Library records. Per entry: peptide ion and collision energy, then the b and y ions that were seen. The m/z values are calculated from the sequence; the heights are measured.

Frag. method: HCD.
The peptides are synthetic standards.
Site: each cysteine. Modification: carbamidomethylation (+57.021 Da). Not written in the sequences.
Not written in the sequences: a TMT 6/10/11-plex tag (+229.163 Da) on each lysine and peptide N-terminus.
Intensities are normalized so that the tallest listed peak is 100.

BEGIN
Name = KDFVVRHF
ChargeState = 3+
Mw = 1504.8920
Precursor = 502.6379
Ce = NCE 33
#Mass;INTENSITY;Ion
166.086;15;y1
294.218;10;b1^2+
303.145;27;y2
351.731;100;b2^2+
425.265;10;b3^2+
459.246;2;y3
474.800;17;b4^2+
524.334;17;b5^2+
558.315;5;y4
602.384;44;b6^2+
657.383;7;y5
702.455;2;b2
804.452;24;y6
919.478;2;y7
END

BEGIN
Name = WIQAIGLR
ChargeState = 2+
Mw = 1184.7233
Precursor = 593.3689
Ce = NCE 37
#Mass;INTENSITY;Ion
175.119;89;y1
288.203;5;y2
345.224;12;y3
416.250;63;b1
458.309;9;y4
529.334;56;b2
657.392;93;b3
728.429;100;b4
770.488;73;y7
841.513;38;b5
898.535;66;b6
1011.619;23;b7
END

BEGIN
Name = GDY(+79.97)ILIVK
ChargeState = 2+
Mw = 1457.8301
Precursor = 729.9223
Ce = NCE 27
#Mass;INTENSITY;Ion
287.192;17;b1
376.276;100;y1
402.219;49;b2
475.344;74;y2
588.428;24;y3
645.248;9;b3
701.512;20;y4
758.332;17;b4
814.596;5;y5
871.416;23;b5
984.500;34;b6
1057.626;11;y6
1083.569;28;b7
END

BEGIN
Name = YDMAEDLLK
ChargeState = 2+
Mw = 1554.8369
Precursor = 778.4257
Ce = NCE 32
#Mass;INTENSITY;Ion
376.276;76;y1
393.234;31;b1
489.360;27;y2
508.260;100;b2
602.444;92;y3
639.301;26;b3
710.338;24;b4
717.471;27;y4
839.381;25;b5
846.513;20;y5
917.551;24;y6
954.408;97;b6
1048.591;48;y7
1067.492;34;b7
1163.618;27;y8
1180.576;30;b8
END

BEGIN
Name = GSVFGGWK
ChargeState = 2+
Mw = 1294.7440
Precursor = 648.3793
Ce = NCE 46
#Mass;INTENSITY;Ion
287.192;40;b1
374.224;100;b2
376.276;35;y1
473.292;47;b3
562.355;11;y2
619.377;11;y3
620.361;25;b4
676.398;16;y4
677.382;27;b5
734.403;13;b6
823.466;7;y5
END

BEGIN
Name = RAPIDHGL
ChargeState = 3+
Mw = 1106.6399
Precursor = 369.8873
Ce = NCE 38
#Mass;INTENSITY;Ion
132.102;12;y1
189.123;5;y2
193.639;9;b1^2+
229.158;2;b2^2+
277.684;3;b3^2+
326.182;5;y3
334.226;6;b4^2+
386.271;3;b1
391.740;100;b5^2+
441.209;2;y4
457.308;1;b2
460.269;2;b6^2+
488.780;1;b7^2+
554.361;1;b3
667.445;2;b4
782.472;3;b5
END